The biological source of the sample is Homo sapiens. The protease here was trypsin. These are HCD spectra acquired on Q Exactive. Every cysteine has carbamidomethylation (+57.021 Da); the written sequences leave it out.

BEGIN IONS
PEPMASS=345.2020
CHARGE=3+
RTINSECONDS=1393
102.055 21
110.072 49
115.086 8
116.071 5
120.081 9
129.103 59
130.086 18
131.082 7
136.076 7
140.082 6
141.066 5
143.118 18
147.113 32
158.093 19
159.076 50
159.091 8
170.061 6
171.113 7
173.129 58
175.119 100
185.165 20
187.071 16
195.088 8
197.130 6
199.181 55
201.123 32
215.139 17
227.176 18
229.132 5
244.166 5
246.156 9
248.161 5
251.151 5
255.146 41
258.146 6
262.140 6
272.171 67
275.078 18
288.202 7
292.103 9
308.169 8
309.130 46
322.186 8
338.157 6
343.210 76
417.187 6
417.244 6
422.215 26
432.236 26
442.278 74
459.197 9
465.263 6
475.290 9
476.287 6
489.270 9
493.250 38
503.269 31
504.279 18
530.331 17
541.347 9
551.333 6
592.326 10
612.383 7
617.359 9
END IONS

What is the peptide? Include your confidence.
NGHLAVVAPR - almost certain, 99%

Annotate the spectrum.
H immonium 110.07; int. AV-CO 143.12; y1-NH3 158.09; int. AV 171.11; y1 175.12; int. GH 195.09; int. HL 251.15; y2-NH3 255.15; y2 272.17; b3-NH3 292.10; int. GHL 308.17; b3 309.13; int. HLA 322.19; y3 343.21; b4 422.22; y4 442.28; b5 493.25; y5 541.35; b6 592.33; y6 612.38

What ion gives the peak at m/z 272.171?
The ion y2 gives the peak at m/z 272.171; it corresponds to the last 2 residues (PR), charge 1+.

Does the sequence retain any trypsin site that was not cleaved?
Zero.